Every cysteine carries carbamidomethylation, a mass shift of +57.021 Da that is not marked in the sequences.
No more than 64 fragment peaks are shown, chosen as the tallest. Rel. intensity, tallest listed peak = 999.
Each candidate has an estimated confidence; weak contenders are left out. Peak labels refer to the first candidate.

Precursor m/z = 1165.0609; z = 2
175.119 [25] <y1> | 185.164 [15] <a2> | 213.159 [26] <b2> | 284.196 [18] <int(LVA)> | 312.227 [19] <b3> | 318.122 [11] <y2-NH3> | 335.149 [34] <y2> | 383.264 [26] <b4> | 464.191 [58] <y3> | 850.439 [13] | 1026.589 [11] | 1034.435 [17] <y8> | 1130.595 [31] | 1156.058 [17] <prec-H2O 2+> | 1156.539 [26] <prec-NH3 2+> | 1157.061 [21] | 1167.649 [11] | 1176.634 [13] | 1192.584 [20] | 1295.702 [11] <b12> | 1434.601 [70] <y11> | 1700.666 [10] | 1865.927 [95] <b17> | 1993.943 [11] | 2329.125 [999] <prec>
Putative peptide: VLVALVQGDRDENQNVDECR
Estimated probability: 90%
Modified residues: only the fixed ones
Formula: C94H157N31O36S
Calculated mass: 2328.1128 Da
Precursor mass error: -2.4 ppm
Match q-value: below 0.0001
Source protein: Annexin (G4VI63)
Residues: 321-340
Organism: Schistosoma mansoni
Stretches of unproven order: V1-L2, L5-D9, R10-E12, N13-D17

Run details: Sample species: Schistosoma mansoni. Sample conditions: material: male head; time: adult, 45 days after mouse infection; sex: male. enzyme=trypsin.